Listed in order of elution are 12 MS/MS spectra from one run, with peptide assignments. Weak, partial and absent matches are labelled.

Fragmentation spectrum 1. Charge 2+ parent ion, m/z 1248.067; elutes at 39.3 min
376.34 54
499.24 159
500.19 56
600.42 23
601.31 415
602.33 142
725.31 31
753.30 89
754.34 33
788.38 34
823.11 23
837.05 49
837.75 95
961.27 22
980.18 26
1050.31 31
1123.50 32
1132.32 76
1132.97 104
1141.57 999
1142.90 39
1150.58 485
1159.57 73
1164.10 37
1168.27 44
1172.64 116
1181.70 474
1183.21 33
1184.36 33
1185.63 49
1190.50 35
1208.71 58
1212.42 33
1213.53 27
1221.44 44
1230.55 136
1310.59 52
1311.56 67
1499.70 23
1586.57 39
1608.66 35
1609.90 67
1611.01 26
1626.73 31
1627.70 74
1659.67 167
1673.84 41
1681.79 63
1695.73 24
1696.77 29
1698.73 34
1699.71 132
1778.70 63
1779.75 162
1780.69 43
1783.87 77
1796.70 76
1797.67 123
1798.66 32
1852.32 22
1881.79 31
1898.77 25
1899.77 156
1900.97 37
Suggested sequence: [TMT6plex]-AES[Phospho]PESSAIESTQST[Phospho]PQK[TMT6plex]
Est. probability: 0.55
Next best: [TMT6plex]-AES[Phospho]PESSAIESTQS[Phospho]TPQK[TMT6plex] 0.15; [TMT6plex]-AESPES[Phospho]SAIESTQST[Phospho]PQK[TMT6plex] 0.05
Observed mass: 2494.119 Da
Peak annotations under the best match:
m/z 376.34: y1
m/z 499.24: b3-H3PO4
m/z 500.19: b3-H3PO4 13C
m/z 601.31: y3
m/z 602.33: y3 13C
m/z 725.31: b5-H3PO4
m/z 837.05: y13 2+
m/z 1050.31: b8-H2O
m/z 1181.70: b9
m/z 1185.63: y8
m/z 1212.42: b10-H3PO4
m/z 1213.53: b10-H3PO4 13C
m/z 1310.59: b10
m/z 1608.66: b13-H2O
m/z 1626.73: b13
m/z 1695.73: b14-H2O
m/z 1696.77: b14-NH3
m/z 1783.87: y14-H2O
m/z 1796.70: b15-H3PO4
m/z 1881.79: y15-NH3
m/z 1898.77: y15

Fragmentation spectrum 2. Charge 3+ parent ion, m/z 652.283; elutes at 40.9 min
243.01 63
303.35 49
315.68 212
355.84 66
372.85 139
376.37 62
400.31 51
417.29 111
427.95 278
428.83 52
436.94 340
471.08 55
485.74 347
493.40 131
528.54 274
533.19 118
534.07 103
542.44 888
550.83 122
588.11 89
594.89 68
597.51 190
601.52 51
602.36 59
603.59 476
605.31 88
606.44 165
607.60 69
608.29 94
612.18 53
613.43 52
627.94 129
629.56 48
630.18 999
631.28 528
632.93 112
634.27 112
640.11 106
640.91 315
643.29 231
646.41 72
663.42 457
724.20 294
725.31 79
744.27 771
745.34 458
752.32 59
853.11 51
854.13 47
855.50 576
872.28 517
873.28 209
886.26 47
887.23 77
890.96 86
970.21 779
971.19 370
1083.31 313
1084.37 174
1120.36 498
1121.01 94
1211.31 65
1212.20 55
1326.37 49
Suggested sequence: [TMT6plex]-TS[Phospho]PEMDIQNPDDGAR
Est. probability: 0.90
Next best: [TMT6plex]-T[Phospho]SPEMDIQNPDDGAR 0.05
PTMs: a TMT 6/10/11-plex tag on the N-terminus and phosphorylation on S2 | Chemical formula: C73[13C]4H125N21[15N]O33PS | Observed mass: 1953.827 Da
Peak annotations under the best match:
m/z 315.68: y6 2+
m/z 372.85: y7 2+
m/z 436.94: y8 2+
m/z 485.74: b6 2+
m/z 493.40: b7-H3PO4 2+ or y9 2+
m/z 533.19: y5
m/z 542.44: b7 2+
m/z 550.83: y10 2+
m/z 606.44: b8 2+
m/z 612.18: y6-H2O
m/z 630.18: y6
m/z 631.28: y6 13C
m/z 646.41: precursor-H2O 3+
m/z 663.42: b9 2+
m/z 724.20: b4
m/z 725.31: b4 13C
m/z 744.27: y7
m/z 745.34: y7 13C
m/z 855.50: b13 2+
m/z 872.28: y8
m/z 873.28: y8 13C
m/z 890.96: b14 2+
m/z 970.21: b6
m/z 971.19: b6 13C
m/z 1083.31: b7
m/z 1084.37: b7 13C
m/z 1211.31: b8
m/z 1212.20: b8 13C

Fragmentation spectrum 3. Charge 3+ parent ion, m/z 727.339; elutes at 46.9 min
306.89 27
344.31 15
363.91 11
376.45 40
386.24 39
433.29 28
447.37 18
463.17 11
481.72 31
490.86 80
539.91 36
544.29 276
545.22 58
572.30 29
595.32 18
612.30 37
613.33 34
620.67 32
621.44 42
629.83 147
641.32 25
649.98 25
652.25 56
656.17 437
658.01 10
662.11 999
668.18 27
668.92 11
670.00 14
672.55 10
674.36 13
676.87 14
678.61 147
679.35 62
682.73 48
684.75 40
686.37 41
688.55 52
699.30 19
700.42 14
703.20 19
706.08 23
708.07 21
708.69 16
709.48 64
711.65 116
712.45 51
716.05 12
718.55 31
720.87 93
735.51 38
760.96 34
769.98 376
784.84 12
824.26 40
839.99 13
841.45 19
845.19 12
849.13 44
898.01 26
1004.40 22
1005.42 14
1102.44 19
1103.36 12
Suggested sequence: [TMT6plex]-RPEPSS[Phospho]DYDLS[Phospho]PAK[TMT6plex]
Est. probability: 0.50
Next best: [TMT6plex]-RPEPS[Phospho]SDYDLS[Phospho]PAK[TMT6plex] 0.45
Observed mass: 2178.995 Da
Peak annotations under the best match:
m/z 376.45: y1
m/z 386.24: b1
m/z 433.29: b6-H3PO4 2+
m/z 490.86: b7-H3PO4 2+
m/z 539.91: b7 2+
m/z 544.29: y3
m/z 545.22: y3 13C
m/z 572.30: b8-H3PO4 2+
m/z 612.30: b3
m/z 621.44: b8 2+
m/z 629.83: b9-H3PO4 2+
m/z 678.61: b9 2+
m/z 686.37: b10-H3PO4 2+
m/z 709.48: b4
m/z 711.65: y4
m/z 769.98: b11-H3PO4 2+
m/z 898.01: y13 2+

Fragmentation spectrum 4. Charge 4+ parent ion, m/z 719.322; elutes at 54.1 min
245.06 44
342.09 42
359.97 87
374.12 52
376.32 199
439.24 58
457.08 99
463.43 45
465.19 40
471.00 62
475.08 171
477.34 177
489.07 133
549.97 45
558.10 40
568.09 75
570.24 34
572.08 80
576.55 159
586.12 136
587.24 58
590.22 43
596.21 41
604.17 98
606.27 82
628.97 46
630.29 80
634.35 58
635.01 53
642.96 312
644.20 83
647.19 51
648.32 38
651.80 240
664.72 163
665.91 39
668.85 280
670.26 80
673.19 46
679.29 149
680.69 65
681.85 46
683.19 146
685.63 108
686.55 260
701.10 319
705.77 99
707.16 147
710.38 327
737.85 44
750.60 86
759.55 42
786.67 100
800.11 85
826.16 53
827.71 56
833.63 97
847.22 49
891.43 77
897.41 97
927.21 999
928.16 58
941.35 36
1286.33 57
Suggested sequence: [Acetyl]-AAPEEHDS[Phospho]PTEASQPIVEEEETK[TMT6plex]
Est. probability: 0.85
Next best: [Acetyl]-AAPEEHDSPT[Phospho]EASQPIVEEEETK[TMT6plex] 0.05
PTMs: acetylation on the N-terminus, phosphorylation on S8 and a TMT 6/10/11-plex tag on K23 | Chemical formula: C115[13C]4H186N28[15N]O51P | Observed mass: 2873.259 Da
Peak annotations under the best match:
m/z 376.32: y1
m/z 477.34: y2
m/z 606.27: y3
m/z 630.29: b12-H3PO4 2+
m/z 651.80: y9 2+
m/z 670.26: b12-H2O 2+
m/z 679.29: b12 2+
m/z 737.85: b14-H3PO4 2+
m/z 750.60: y11-H2O 2+
m/z 759.55: y11 2+
m/z 897.41: y21 3+
m/z 1286.33: b11

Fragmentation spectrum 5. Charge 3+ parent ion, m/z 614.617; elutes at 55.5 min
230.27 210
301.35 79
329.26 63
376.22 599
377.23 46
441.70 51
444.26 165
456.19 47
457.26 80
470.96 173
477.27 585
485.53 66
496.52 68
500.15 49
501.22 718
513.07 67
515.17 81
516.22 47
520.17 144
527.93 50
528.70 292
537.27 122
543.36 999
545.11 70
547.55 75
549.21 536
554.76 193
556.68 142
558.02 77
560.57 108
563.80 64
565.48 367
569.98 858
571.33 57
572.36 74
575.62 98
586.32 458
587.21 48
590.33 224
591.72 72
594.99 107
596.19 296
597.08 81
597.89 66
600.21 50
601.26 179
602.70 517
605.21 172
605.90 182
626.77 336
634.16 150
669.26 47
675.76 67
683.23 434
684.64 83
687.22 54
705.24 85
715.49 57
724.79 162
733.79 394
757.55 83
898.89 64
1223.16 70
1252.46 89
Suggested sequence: [TMT6plex]-S[Phospho]LM[Oxidation]SS[Phospho]PEDLTK[TMT6plex]
Est. probability: 0.55
Next best: [TMT6plex]-SLM[Oxidation]S[Phospho]S[Phospho]PEDLTK[TMT6plex] 0.25; [TMT6plex]-S[Phospho]LM[Oxidation]S[Phospho]SPEDLTK[TMT6plex] 0.15
Observed mass: 1840.829 Da
Peak annotations under the best match:
m/z 376.22: y1
m/z 377.23: y1 13C
m/z 457.26: y6-H2O 2+
m/z 477.27: y2
m/z 520.17: b7-H3PO4 2+
m/z 572.36: y3-H2O
m/z 590.33: y3
m/z 626.77: b8 2+
m/z 634.16: b9-H3PO4 2+
m/z 683.23: b9 2+
m/z 684.64: b10-H3PO4 2+
m/z 705.24: y4
m/z 724.79: b10-H2O 2+
m/z 733.79: b10 2+
m/z 1252.46: b8

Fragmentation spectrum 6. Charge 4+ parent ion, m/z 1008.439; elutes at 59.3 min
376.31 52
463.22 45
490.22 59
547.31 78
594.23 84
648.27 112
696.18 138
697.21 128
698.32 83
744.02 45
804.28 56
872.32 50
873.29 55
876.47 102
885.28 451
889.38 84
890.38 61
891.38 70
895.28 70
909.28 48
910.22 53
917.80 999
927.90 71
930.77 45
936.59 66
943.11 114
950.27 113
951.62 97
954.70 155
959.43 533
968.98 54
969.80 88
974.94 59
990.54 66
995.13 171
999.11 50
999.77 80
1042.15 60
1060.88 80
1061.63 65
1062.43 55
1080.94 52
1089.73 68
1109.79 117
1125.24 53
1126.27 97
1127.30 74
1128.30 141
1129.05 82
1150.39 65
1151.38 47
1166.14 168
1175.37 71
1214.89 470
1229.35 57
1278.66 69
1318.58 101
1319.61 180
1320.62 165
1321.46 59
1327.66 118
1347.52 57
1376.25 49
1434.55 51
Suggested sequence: [TMT6plex]-GGT[Phospho]MTDLDEQEDESMETTGK[TMT6plex]DEDENSTGNK[TMT6plex]
Est. probability: 0.45
Next best: [TMT6plex]-GGTMT[Phospho]DLDEQEDESMETTGK[TMT6plex]DEDENSTGNK[TMT6plex] 0.40
Observed mass: 4029.727 Da
Peak annotations under the best match:
m/z 376.31: y1
m/z 490.22: y2
m/z 648.27: y4
m/z 872.32: b6
m/z 876.47: y12 2+
m/z 974.94: b15 2+
m/z 990.54: b16-H3PO4 2+
m/z 1042.15: y15 2+
m/z 1080.94: b17-H2O 2+
m/z 1126.27: y26 3+
m/z 1229.35: b9
m/z 1319.61: y10-H2O
m/z 1320.62: y10-H2O 13C
m/z 1347.52: b20 2+

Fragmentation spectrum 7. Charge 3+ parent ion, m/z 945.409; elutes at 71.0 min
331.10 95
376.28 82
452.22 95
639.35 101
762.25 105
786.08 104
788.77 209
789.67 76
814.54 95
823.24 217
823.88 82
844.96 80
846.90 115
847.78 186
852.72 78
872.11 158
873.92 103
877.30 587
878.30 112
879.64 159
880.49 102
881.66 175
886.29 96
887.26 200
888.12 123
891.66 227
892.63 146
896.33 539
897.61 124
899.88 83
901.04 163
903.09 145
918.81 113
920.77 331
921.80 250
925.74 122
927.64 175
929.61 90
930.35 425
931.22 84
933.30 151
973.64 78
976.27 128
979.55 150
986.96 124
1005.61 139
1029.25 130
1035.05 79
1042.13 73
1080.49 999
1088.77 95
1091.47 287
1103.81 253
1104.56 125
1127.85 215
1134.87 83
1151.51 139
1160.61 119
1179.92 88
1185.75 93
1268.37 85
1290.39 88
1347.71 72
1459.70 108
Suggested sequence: [TMT6plex]-SMSQVDVDS[Phospho]GIENMEVDENDRR
Est. probability: 0.90
PTMs: a TMT 6/10/11-plex tag on the N-terminus and phosphorylation on S9 | Chemical formula: C106[13C]4H182N32[15N]O48PS2 | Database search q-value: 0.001 | Observed mass: 2833.205 Da
Peak annotations:
m/z 331.10: y2
m/z 452.22: y7 2+
m/z 639.35: y10 2+
m/z 762.25: b5
m/z 788.77: y13 2+
m/z 823.24: y14-H3PO4 2+
m/z 852.72: b14-H3PO4 2+
m/z 872.11: y14 2+
m/z 877.30: b6
m/z 878.30: b6 13C
m/z 886.29: y7-NH3
m/z 903.09: y7
m/z 920.77: y15-H2O 2+
m/z 930.35: y15 2+ or y16-H3PO4 2+
m/z 976.27: b7
m/z 979.55: y16 2+
m/z 1091.47: b8

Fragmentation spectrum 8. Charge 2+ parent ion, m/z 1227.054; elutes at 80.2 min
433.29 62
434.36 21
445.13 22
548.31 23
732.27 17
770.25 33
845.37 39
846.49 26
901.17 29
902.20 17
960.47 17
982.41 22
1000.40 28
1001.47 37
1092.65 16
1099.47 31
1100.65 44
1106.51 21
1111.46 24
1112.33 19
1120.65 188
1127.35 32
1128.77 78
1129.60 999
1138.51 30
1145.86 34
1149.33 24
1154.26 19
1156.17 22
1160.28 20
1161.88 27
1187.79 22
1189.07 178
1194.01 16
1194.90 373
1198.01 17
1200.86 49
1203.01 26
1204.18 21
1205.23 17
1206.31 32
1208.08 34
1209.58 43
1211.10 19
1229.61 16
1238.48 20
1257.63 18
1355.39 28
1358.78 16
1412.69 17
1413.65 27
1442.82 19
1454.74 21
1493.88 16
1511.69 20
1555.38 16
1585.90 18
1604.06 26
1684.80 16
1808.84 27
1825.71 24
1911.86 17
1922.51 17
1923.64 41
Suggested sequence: [TMT6plex]-TNPEVMVVES[Phospho]DLS[Phospho]DDGK[TMT6plex]
Est. probability: 0.90
PTMs: a TMT 6/10/11-plex tag on the N-terminus, phosphorylation on S10, phosphorylation on S13 and a TMT 6/10/11-plex tag on K17 | Chemical formula: C91[13C]8H165N21[15N]2O42P2S | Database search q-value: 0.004 | Observed mass: 2452.093 Da
Peak annotations:
m/z 433.29: y2
m/z 434.36: y2 13C
m/z 445.13: b2
m/z 548.31: y3
m/z 732.27: y5-H3PO4
m/z 770.25: b5
m/z 845.37: y6-H3PO4
m/z 846.49: y6-H3PO4 13C
m/z 901.17: b6
m/z 902.20: b6 13C
m/z 960.47: y7-H3PO4
m/z 982.41: b7-H2O
m/z 1000.40: b7
m/z 1099.47: b8
m/z 1127.35: y8-H3PO4
m/z 1355.39: y10-H3PO4
m/z 1412.69: b11-H3PO4
m/z 1454.74: y11-H3PO4
m/z 1684.80: y13-H3PO4

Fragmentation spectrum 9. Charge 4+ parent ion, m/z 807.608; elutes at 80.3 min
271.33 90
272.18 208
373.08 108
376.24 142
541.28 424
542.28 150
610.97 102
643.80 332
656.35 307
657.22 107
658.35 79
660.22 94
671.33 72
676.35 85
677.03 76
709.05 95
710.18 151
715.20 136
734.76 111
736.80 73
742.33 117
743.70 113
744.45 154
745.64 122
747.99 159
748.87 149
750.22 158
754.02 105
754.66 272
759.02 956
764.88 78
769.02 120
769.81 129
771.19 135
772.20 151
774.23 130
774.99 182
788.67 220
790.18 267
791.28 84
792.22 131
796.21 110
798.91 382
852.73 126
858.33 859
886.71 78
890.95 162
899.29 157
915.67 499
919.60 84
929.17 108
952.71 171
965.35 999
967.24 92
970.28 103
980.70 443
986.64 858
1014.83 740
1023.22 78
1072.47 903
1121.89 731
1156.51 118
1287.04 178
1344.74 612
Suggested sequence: [TMT6plex]-Y[Phospho]DSDGDK[TMT6plex]S[Phospho]DDLVVDVSNEDPATPR
Est. probability: 0.70
Next best: [TMT6plex]-YDS[Phospho]DGDK[TMT6plex]S[Phospho]DDLVVDVSNEDPATPR 0.15; [TMT6plex]-Y[Phospho]DS[Phospho]DGDK[TMT6plex]SDDLVVDVSNEDPATPR 0.10
Observed mass: 3226.403 Da
Peak annotations under the best match:
m/z 271.33: y5 2+
m/z 272.18: y2
m/z 373.08: y3
m/z 541.28: y5
m/z 542.28: y5 13C
m/z 656.35: y6
m/z 660.22: b7 2+
m/z 743.70: b8 2+
m/z 772.20: b4-H2O
m/z 790.18: b4
m/z 791.28: b4 13C
m/z 886.71: y23-H3PO4 3+
m/z 899.29: y8
m/z 915.67: b11 2+ or b12-H3PO4 2+
m/z 965.35: b12 2+ or b13-H3PO4 2+
m/z 986.64: y9
m/z 1014.83: b13 2+
m/z 1023.22: b14-H3PO4 2+
m/z 1121.89: b15 2+
m/z 1287.04: b18 2+

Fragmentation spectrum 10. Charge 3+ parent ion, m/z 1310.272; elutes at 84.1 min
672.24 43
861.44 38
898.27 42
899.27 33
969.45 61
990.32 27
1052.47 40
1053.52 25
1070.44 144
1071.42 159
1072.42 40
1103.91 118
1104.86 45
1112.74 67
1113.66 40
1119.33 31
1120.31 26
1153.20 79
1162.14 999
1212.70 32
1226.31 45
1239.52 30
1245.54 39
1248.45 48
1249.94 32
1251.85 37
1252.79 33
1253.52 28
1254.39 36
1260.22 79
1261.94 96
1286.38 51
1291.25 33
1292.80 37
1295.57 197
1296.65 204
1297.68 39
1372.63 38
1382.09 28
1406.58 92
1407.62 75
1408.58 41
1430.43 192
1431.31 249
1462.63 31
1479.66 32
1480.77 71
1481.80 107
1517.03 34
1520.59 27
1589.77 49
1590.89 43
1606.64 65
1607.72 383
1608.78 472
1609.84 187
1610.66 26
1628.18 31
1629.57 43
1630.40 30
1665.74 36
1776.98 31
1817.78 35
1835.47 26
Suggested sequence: [TMT6plex]-IEEAPEATPQPSQPGPSS[Phospho]PISLSAEEENAEGEVSR
Est. probability: 0.70
Next best: [TMT6plex]-IEEAPEATPQPSQPGPS[Phospho]SPISLSAEEENAEGEVSR 0.15
Observed mass: 3927.794 Da
Peak annotations under the best match:
m/z 672.24: b4
m/z 861.44: y8
m/z 969.45: b7
m/z 990.32: y9
m/z 1052.47: b8-H2O
m/z 1053.52: b8-H2O 13C
m/z 1070.44: b8
m/z 1103.91: y21-H2O 2+
m/z 1119.33: y10
m/z 1120.31: y10 13C
m/z 1162.14: b20 2+
m/z 1248.45: y11
m/z 1261.94: b22 2+
m/z 1295.57: b10
m/z 1296.65: b23-H2O 2+
m/z 1406.58: y13
m/z 1407.62: y13 13C
m/z 1430.43: y27 2+
m/z 1462.63: b12-NH3
m/z 1479.66: b12
m/z 1480.77: y28 2+
m/z 1606.64: y15
m/z 1607.72: b13
m/z 1608.78: b13 13C

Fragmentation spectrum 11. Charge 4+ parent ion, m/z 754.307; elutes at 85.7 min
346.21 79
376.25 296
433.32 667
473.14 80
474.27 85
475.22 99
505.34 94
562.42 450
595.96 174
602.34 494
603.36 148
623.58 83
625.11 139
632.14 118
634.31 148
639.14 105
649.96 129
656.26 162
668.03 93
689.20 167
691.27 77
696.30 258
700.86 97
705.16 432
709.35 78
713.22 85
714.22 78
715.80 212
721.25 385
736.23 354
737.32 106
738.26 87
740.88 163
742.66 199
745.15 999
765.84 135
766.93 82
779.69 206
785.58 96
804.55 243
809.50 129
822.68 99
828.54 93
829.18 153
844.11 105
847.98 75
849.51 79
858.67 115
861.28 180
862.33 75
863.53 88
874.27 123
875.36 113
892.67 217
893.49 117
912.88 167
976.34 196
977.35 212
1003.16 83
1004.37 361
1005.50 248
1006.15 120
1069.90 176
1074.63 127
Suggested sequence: [TMT6plex]-TEDGGWEWS[Phospho]DDEFDEESEEGK[TMT6plex]
Est. probability: 0.85
Next best: [TMT6plex]-TEDGGWEWSDDEFDEES[Phospho]EEGK[TMT6plex] 0.15
PTMs: a TMT 6/10/11-plex tag on the N-terminus, phosphorylation on S9 and a TMT 6/10/11-plex tag on K21 | Chemical formula: C120[13C]8H179N26[15N]2O54P | Observed mass: 3013.199 Da
Peak annotations under the best match:
m/z 346.21: y4 2+
m/z 376.25: y1
m/z 433.32: y2
m/z 562.42: y3
m/z 632.14: b4
m/z 649.96: y9 2+
m/z 689.20: b5
m/z 691.27: y4
m/z 745.15: b11-H3PO4 2+
m/z 912.88: y13 2+
m/z 1004.37: b7
m/z 1006.15: y14 2+
m/z 1069.90: b16-H3PO4 2+

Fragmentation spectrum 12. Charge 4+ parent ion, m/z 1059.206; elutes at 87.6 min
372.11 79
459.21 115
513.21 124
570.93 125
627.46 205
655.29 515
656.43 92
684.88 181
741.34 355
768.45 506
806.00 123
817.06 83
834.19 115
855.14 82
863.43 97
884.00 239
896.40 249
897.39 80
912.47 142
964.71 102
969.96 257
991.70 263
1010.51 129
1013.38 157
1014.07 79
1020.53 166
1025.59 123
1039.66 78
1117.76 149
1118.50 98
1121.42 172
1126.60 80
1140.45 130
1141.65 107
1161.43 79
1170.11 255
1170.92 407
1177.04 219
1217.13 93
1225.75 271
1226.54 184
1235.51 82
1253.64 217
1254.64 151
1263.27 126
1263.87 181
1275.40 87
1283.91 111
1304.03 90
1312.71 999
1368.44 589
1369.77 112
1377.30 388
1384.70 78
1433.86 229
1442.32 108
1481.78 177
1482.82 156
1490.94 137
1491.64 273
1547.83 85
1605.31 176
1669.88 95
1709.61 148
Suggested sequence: [TMT6plex]-AASPVLQEDIDIEGVQSEGQDNGAEDS[Phospho]GDT[Phospho]EDELRR
Est. probability: 0.98
PTMs: a TMT 6/10/11-plex tag on the N-terminus, phosphorylation on S27 and phosphorylation on T30 | Chemical formula: C162[13C]4H268N47[15N]O77P2 | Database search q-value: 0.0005 | Observed mass: 4232.795 Da
Peak annotations:
m/z 372.11: b2
m/z 459.21: b3
m/z 627.46: b10 2+ or a5
m/z 655.29: b5
m/z 656.43: b5 13C
m/z 741.34: b12 2+
m/z 768.45: b6
m/z 863.43: y15-H3PO4 2+
m/z 896.40: b7
m/z 897.39: b7 13C
m/z 912.47: y15 2+ or y24-H2O 3+
m/z 969.96: y16 2+
m/z 1013.38: y18-H3PO4 2+
m/z 1025.59: b8
m/z 1121.42: y20-H3PO4 2+
m/z 1140.45: b9
m/z 1170.92: y20 2+
m/z 1253.64: b10
m/z 1254.64: b10 13C
m/z 1263.27: b22 2+
m/z 1283.91: y22 2+
m/z 1312.71: y23 2+
m/z 1377.30: y24 2+
m/z 1384.70: y25-H3PO4 2+
m/z 1433.86: y25 2+
m/z 1481.78: b12
m/z 1482.82: b12 13C
m/z 1490.94: y26 2+
m/z 1547.83: y27 2+
m/z 1605.31: y28 2+
m/z 1669.88: y29 2+
m/z 1709.61: y14

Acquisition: Sample from Homo sapiens. The sample: strain: HEK293T; material: cells; extract: phosphopeptide enrichment (Fe-NTA); fraction: 2. Enzyme: trypsin. Recorded with CID fragmentation (instrument: Orbitrap Fusion Lumos). Fragment m/z values are accurate only to about 0.5.